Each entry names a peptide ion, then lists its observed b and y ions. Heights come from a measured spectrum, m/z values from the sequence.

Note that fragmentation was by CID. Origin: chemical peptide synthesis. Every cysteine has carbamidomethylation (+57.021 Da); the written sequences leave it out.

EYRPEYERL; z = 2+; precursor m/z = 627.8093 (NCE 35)
    288.203 31 (y2+)
    293.113 5 (b2+)
    355.179 1 (y5++)
    417.246 2 (y3+)
    449.214 28 (b3+)
    481.756 1 (y7++)
    484.211 1 (b7++)
    546.267 7 (b4+)
    562.262 62 (b8++)
    563.288 97 (y8++)
    580.309 79 (y4+)
    675.310 100 (b5+)
    709.352 1 (y5+)
    806.404 34 (y6+)
    838.373 34 (b6+)
    967.416 69 (b7+)

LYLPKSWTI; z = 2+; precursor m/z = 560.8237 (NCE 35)
    233.150 3 (y2+)
    277.155 58 (b2+)
    366.208 1 (y6++)
    390.239 40 (b3+)
    422.750 15 (y7++)
    487.292 4 (b4+)
    495.276 19 (b8++)
    504.282 4 (y8++)
    634.356 1 (y5+)
    731.409 100 (y6+)
    844.493 58 (y7+)
    888.498 4 (b7+)
    989.545 10 (b8+)
    1007.556 1 (y8+)

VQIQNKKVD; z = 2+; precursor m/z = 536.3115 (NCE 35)
    228.134 36 (b2+)
    233.113 7 (y2+)
    341.218 10 (b3+)
    356.211 5 (b6++)
    361.208 8 (y3+)
    420.259 24 (b7++)
    422.748 18 (y7++)
    469.793 100 (b8++)
    486.777 13 (y8++)
    489.303 4 (y4+)
    583.320 3 (b5+)
    603.346 9 (y5+)
    711.415 33 (b6+)
    731.405 11 (y6+)
    839.510 18 (b7+)
    844.489 42 (y7+)

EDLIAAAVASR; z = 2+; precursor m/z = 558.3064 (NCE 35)
    175.119 3 (y1+)
    245.077 3 (b2+)
    262.151 21 (y2+)
    333.188 43 (y3+)
    358.161 32 (b3+)
    432.257 49 (y4+)
    471.245 40 (b4+)
    493.785 8 (y10++)
    503.294 48 (y5+)
    542.282 40 (b5+)
    574.331 79 (y6+)
    613.319 30 (b6+)
    645.368 100 (y7+)
    684.356 36 (b7+)
    758.452 19 (y8+)
    783.425 38 (b8+)
    854.462 24 (b9+)
    871.536 3 (y9+)
    941.494 6 (b10+)

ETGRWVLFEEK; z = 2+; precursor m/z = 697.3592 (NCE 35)
    276.155 25 (y2+)
    315.653 1 (b5++)
    405.198 7 (y3+)
    444.220 6 (b4+)
    552.266 37 (y4+)
    553.803 12 (y8++)
    559.785 3 (b9++)
    582.314 10 (y9++)
    624.306 6 (b10++)
    630.299 9 (b5+)
    632.838 86 (y10++)
    665.350 43 (y5+)
    729.368 28 (b6+)
    764.419 9 (y6+)
    842.452 50 (b7+)
    950.498 11 (y7+)
    989.520 54 (b8+)
    1118.563 100 (b9+)
    1163.621 2 (y9+)
    1247.605 50 (b10+)
    1264.668 3 (y10+)

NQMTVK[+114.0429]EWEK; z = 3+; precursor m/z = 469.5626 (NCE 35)
    147.113 7 (y1+)
    231.621 1 (y3++)
    243.109 31 (b2+)
    276.155 6 (y2+)
    296.142 2 (y4++)
    374.149 9 (b3+)
    408.705 8 (b6++)
    417.211 67 (y5++)
    462.235 15 (y3+)
    475.197 4 (b4+)
    517.269 24 (y7++)
    566.266 6 (b8++)
    574.265 11 (b5+)
    582.790 100 (y8++)
    591.277 42 (y4+)
    630.788 7 (b9++)
    646.819 26 (y9++)
    833.415 7 (y5+)
    932.484 2 (y6+)

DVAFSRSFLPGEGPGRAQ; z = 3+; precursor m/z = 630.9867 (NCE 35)
    215.103 2 (b2+)
    264.648 3 (y5++)
    286.140 2 (b3+)
    293.159 2 (y6++)
    431.236 1 (y4+)
    433.208 1 (b4+)
    434.717 100 (y9++)
    455.725 2 (b8++)
    491.259 8 (y10++)
    512.267 12 (b9++)
    528.289 19 (y5+)
    560.793 4 (b10++)
    585.310 19 (y6+)
    589.304 3 (b11++)
    653.825 17 (b12++)
    682.336 20 (b13++)
    686.360 2 (y13++)
    714.353 3 (y7+)
    729.876 7 (y14++)
    730.862 2 (b14++)
    759.373 1 (b15++)
    771.374 4 (y8+)
    803.410 10 (y15++)
    837.423 12 (b16++)
    838.929 27 (y16++)
    868.427 20 (y9+)
    872.942 9 (b17++)
    910.442 7 (b8+)
    1023.526 40 (b9+)

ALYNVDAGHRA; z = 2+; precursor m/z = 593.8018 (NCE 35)
    185.128 1 (b2+)
    246.156 9 (y2+)
    348.192 4 (b3+)
    363.188 1 (y7++)
    383.215 9 (y3+)
    420.210 13 (y8++)
    440.236 23 (y4+)
    462.235 12 (b4+)
    471.227 5 (b9++)
    501.741 100 (y9++)
    511.274 46 (y5+)
    549.278 90 (b10++)
    558.283 61 (y10++)
    561.303 34 (b5+)
    626.300 58 (y6+)
    676.330 23 (b6+)
    725.369 22 (y7+)
    747.367 5 (b7+)
    804.389 4 (b8+)
    839.412 25 (y8+)
    941.448 9 (b9+)
    1002.475 13 (y9+)

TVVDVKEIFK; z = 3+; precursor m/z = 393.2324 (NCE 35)
    201.123 12 (b2+)
    382.239 40 (y6++)
    415.219 9 (b4+)
    439.753 1 (y7++)
    489.287 100 (y8++)
    538.821 5 (y9++)

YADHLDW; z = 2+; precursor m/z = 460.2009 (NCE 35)
    205.097 38 (y1+)
    235.108 11 (b2+)
    320.124 18 (y2+)
    350.135 2 (b3+)
    358.156 7 (b6++)
    378.669 2 (y6++)
    433.208 10 (y3+)
    487.194 4 (b4+)
    570.267 2 (y4+)
    600.278 21 (b5+)
    685.294 33 (y5+)
    715.305 100 (b6+)
    756.331 16 (y6+)